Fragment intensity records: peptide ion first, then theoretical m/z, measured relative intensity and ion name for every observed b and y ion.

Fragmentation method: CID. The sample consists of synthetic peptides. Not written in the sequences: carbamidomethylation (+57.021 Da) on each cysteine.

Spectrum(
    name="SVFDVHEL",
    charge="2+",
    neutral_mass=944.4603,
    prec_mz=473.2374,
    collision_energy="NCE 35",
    mzs=[187.108, 334.176, 380.187, 398.203, 407.690, 449.203, 497.272, 548.271, 612.299, 759.367, 814.373],
    intensities=[26, 4, 16, 4, 8, 3, 4, 2, 10, 100, 2],
    assignment=["b2", "b3", "y6++", "y3", "b7++", "b4", "y4", "b5", "y5", "y6", "b7"]
)

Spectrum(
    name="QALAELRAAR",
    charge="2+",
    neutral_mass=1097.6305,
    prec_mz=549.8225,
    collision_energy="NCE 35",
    mzs=[175.119, 200.103, 246.156, 293.693, 313.187, 317.193, 358.214, 384.224, 391.730, 393.733, 427.248, 450.275, 462.767, 473.294, 485.793, 513.267, 586.378, 626.351, 715.421, 782.452, 786.458, 853.489, 899.542, 924.526],
    intensities=[44, 44, 9, 74, 19, 31, 7, 17, 9, 15, 4, 35, 7, 15, 56, 33, 54, 11, 22, 35, 28, 17, 7, 100],
    assignment=["y1", "b2", "y2", "y5++", "b3", "y3", "y6++", "b4", "b7++", "y7++", "b8++", "y8++", "b9++", "y4", "y9++", "b5", "y5", "b6", "y6", "b7", "y7", "b8", "y8", "b9"]
)

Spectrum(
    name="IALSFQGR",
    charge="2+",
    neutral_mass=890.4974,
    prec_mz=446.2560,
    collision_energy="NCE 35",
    mzs=[185.128, 232.140, 254.137, 298.213, 354.195, 360.199, 385.245, 389.714, 507.267, 532.313, 594.299, 660.372, 707.383, 778.421],
    intensities=[39, 6, 2, 17, 44, 10, 11, 5, 27, 5, 60, 4, 100, 11],
    assignment=["b2", "y2", "y4++", "b3", "y6++", "y3", "b4", "y7++", "y4", "b5", "y5", "b6", "y6", "y7"]
)

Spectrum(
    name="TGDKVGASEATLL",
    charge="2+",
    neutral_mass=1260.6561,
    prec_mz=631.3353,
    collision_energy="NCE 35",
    mzs=[245.186, 274.103, 346.234, 402.198, 417.271, 458.722, 501.267, 509.246, 546.313, 552.301, 558.288, 565.788, 580.812, 704.383, 716.357, 761.404, 845.400, 860.472, 916.437, 988.567, 1017.485, 1130.569],
    intensities=[24, 5, 7, 29, 7, 7, 40, 50, 10, 31, 17, 100, 5, 5, 17, 17, 26, 14, 36, 5, 74, 7],
    assignment=["y2", "b3", "y3", "b4", "y4", "b10++", "b5", "b11++", "y5", "y11++", "b6", "b12++", "y12++", "y7", "b8", "y8", "b9", "y9", "b10", "y10", "b11", "b12"]
)

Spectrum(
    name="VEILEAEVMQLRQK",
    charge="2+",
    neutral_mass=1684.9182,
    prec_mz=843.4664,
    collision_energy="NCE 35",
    mzs=[275.171, 342.202, 431.272, 451.766, 455.286, 516.287, 544.357, 551.805, 584.329, 616.327, 655.366, 672.415, 706.384, 729.411, 770.414, 784.409, 793.932, 803.456, 883.477, 902.524, 1014.518, 1031.567, 1102.604, 1142.576, 1231.646, 1255.660, 1344.730, 1411.761, 1457.814, 1539.820],
    intensities=[3, 21, 27, 3, 11, 8, 37, 8, 11, 16, 38, 67, 5, 69, 14, 25, 15, 100, 22, 55, 21, 58, 82, 7, 53, 12, 21, 23, 4, 12],
    assignment=["y2", "b3", "y3", "y7++", "b4", "y8++", "y4", "y9++", "b5", "y10++", "b6", "y5", "b12++", "y12++", "b13++", "b7", "y13++", "y6", "b8", "y7", "b9", "y8", "y9", "b10", "y10", "b11", "y11", "b12", "y12", "b13"]
)

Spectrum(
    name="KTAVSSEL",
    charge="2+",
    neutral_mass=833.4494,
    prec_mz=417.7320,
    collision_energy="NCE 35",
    mzs=[132.102, 230.150, 244.147, 261.145, 301.187, 348.177, 352.185, 400.255, 435.209, 487.287, 534.277, 574.320, 605.314, 703.362],
    intensities=[9, 14, 1, 8, 2, 7, 12, 100, 59, 8, 2, 5, 22, 44],
    assignment=["y1", "b2", "b5++", "y2", "b3", "y3", "b7++", "b4", "y4", "b5", "y5", "b6", "y6", "b7"]
)

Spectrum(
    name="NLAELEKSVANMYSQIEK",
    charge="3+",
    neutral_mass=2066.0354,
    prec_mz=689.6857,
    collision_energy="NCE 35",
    mzs=[228.134, 276.155, 299.171, 384.200, 389.239, 428.214, 449.721, 492.772, 506.742, 517.298, 528.290, 541.298, 542.261, 585.312, 591.795, 604.330, 635.311, 650.832, 670.341, 699.358, 732.364, 763.880, 767.393, 775.880, 798.436, 820.422, 839.909, 885.468, 896.451, 898.434, 920.461, 960.972, 977.004, 984.536, 1012.477, 1055.573, 1083.514, 1169.616],
    intensities=[8, 4, 6, 2, 4, 8, 1, 2, 7, 5, 7, 4, 11, 22, 4, 24, 5, 26, 11, 5, 16, 9, 50, 4, 3, 22, 4, 44, 11, 10, 100, 9, 5, 8, 8, 7, 7, 5],
    assignment=["b2", "y2", "b3", "y6++", "y3", "b4", "y7++", "b9++", "y8++", "y4", "b10++", "b5", "y9++", "b11++", "y10++", "y5", "y11++", "b12++", "b6", "y12++", "b13++", "y13++", "y6", "b14++", "b7", "y14++", "b15++", "b8", "b16++", "y7", "y16++", "b17++", "y17++", "b9", "y8", "b10", "y9", "b11"]
)

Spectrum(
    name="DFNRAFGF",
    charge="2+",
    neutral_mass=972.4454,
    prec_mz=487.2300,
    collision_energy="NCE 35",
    mzs=[166.086, 223.108, 263.103, 267.127, 299.161, 356.182, 370.176, 376.180, 377.146, 404.690, 429.716, 441.213, 533.247, 597.314, 604.284, 711.357, 751.352, 808.374],
    intensities=[31, 63, 11, 2, 6, 4, 37, 4, 1, 43, 3, 20, 81, 6, 34, 39, 100, 42],
    assignment=["y1", "y2", "b2", "b4++", "y5++", "y6++", "y3", "b6++", "b3", "b7++", "y7++", "y4", "b4", "y5", "b5", "y6", "b6", "b7"]
)